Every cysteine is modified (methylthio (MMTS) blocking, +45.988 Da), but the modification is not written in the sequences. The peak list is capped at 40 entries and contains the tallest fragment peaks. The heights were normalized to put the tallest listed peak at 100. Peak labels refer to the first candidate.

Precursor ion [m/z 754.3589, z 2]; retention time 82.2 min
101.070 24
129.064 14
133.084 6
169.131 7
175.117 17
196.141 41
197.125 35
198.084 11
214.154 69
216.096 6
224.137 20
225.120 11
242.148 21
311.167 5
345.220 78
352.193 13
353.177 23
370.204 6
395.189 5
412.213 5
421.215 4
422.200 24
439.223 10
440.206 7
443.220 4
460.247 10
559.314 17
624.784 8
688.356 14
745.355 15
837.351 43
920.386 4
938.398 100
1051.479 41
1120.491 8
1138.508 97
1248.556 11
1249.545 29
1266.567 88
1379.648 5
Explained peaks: 101.070 (a1), 175.117 (y1), 198.084 (internal-QS-H2O), 214.154 (a2), 216.096 (internal-QS), 224.137 (b2-H2O), 225.120 (b2-NH3), 242.148 (b2), 345.220 (y3), 352.193 (b3-H2O), 353.177 (b3-NH3), 370.204 (b3), 439.223 (b4-H2O), 440.206 (b4-NH3), 443.220 (y4-NH3), 460.247 (y4), 559.314 (y5), 624.784 (y11-H2O(2+)), 688.356 (y6), 745.355 (precursor-H2O(2+)), 837.351 (y7), 920.386 (y8-H2O), 938.398 (y8), 1051.479 (y9), 1120.491 (y10-H2O), 1138.508 (y10), 1248.556 (y11-H2O), 1249.545 (y11-NH3), 1266.567 (y11), 1379.648 (y12)
Top hit: QIQSLTCEVDGLR
How sure: near certain, 99%
Other candidates: -
Molecular formula: C61H106N18O22S2 | Precursor error: -9.1 ppm | Explained intensity: 85% | Bonds covered: 11 of 12 | Species: Mus musculus | Stretches of unproven order: G11-L12

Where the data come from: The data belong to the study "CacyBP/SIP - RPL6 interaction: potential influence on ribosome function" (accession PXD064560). Sample source (organism): Mus musculus. Sample conditions: strain: NB2a neuroblastoma cell line; material: cell lysate. enzyme=trypsin.